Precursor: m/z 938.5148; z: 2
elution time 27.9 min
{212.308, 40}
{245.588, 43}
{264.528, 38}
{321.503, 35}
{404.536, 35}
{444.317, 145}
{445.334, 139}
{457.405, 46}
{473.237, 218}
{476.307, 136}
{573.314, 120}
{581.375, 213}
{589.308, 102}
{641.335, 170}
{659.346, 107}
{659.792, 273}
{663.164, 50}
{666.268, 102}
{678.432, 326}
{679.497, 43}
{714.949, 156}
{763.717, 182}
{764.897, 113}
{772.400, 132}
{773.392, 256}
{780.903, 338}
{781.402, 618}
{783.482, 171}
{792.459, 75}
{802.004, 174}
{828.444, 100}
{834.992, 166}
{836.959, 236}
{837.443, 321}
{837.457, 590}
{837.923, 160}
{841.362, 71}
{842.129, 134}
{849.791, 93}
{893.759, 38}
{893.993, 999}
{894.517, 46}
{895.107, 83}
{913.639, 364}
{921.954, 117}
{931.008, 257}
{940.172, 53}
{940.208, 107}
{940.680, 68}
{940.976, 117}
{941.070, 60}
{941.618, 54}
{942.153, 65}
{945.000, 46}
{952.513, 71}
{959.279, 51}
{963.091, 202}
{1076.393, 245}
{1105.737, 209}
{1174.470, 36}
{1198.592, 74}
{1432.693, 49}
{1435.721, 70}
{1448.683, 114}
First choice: GIQRADSVAWNPHKLLA
Confidence: 0.99
Other candidates: none in contention
Backbone bonds with an ion: 7 of 16; Species: Mus musculus; Precursor neutral mass: 1875.015 Da; Residues the ladder does not order: G1-D6, S7-N11
Peak assignments:
- 444.317: y4
- 581.375: y5
- 641.335: b6
- 678.432: y6
- 780.903: b14++
- 781.402: b14++ iso1
- 828.444: b15-H2O++
- 837.443: b15++
- 893.993: b16++
- 1198.592: b11
- 1432.693: b13

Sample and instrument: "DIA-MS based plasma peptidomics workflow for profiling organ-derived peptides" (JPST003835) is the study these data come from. Organism: Mus musculus. Sample conditions: material: liver; extract: endogenous peptide extract. The workflow contained no protease digestion step. Run on timsTOF HT.